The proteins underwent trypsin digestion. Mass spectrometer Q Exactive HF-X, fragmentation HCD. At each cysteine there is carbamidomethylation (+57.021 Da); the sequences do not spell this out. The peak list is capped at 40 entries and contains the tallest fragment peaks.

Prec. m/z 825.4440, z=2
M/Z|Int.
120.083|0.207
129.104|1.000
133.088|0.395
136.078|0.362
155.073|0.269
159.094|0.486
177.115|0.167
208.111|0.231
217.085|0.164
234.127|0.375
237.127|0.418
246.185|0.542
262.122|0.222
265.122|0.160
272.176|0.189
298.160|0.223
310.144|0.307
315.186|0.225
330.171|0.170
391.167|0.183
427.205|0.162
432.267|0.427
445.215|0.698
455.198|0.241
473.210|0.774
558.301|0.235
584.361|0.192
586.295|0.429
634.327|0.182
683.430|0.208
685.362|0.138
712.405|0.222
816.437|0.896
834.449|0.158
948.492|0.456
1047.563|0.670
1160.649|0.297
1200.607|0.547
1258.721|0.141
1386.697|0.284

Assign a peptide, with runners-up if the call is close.
QPTYIVNSLSDWKV
Confidence: confident
Other candidates: none in contention

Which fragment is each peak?
* 136.078 = imm(Y)
* 159.094 = imm(W)
* 208.111 = b2-H2O
* 237.127 = internal-TY-CO
* 246.185 = y2
* 265.122 = internal-TY
* 310.144 = b3-NH3
* 315.186 = internal-WK
* 432.267 = y3
* 473.210 = b4-NH3
* 586.295 = b5-NH3
* 634.327 = y5
* 685.362 = b6-NH3
* 816.437 = b7
* 834.449 = y7
* 948.492 = y8
* 1047.563 = y9
* 1160.649 = y10
* 1200.607 = b11-H2O
* 1386.697 = b12-H2O